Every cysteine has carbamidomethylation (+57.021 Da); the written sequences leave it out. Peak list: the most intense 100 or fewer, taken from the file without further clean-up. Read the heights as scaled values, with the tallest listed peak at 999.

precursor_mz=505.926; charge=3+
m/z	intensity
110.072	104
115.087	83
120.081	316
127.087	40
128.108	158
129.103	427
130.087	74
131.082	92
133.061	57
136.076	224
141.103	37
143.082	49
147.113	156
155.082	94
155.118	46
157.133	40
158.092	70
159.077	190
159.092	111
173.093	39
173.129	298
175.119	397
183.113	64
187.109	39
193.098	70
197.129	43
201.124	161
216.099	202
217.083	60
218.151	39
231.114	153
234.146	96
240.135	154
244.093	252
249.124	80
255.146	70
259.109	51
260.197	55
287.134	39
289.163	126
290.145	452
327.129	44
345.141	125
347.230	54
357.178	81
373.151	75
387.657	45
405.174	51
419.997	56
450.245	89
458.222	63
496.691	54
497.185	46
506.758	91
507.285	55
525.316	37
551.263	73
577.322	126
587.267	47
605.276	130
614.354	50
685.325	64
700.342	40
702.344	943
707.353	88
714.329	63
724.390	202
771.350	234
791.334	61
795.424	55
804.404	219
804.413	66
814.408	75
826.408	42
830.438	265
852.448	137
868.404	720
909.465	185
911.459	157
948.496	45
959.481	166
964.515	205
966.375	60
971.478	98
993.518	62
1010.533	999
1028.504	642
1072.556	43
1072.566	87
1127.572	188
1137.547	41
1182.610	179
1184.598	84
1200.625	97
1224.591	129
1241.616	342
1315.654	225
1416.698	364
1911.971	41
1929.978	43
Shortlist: {"VTDQLEKPSLDDR": "99%"}
PTMs: none | Cleavages seen: 10 of 12 | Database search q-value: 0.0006 | Organism: Sordaria macrospora | Measured neutral mass: 1514.756 Da | Order not shown by the fragments: P8-L10
Ions assigned: 702.344 y6, 290.145 y2, 175.119 y1, 1416.698 y12, 173.129 a2, 830.438 y7, 1315.654 y11, 1182.610 y10-H2O, 959.481 y8, 201.124 b2, 345.141 int TDQ, 1200.625 y10, 1072.566 y9, 357.178 int DQL, 158.092 y1-NH3, 183.113 b2-H2O, 458.222 int TDQL, 405.174 y3, 327.129 int TDQ-H2O, 700.342 y12-NH3++

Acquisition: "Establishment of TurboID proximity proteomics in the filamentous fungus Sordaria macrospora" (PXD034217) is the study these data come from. The sample analysed here came from Sordaria macrospora. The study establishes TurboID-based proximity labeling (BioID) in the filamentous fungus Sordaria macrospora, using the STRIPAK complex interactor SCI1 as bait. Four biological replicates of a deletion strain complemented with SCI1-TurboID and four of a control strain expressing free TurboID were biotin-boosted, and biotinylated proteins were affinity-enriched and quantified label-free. The digestion used trypsin. The experiment used Q Exactive HF as its mass spectrometer. Multiply charged fragments may be listed at their singly charged m/z, since the data were charge-deconvoluted.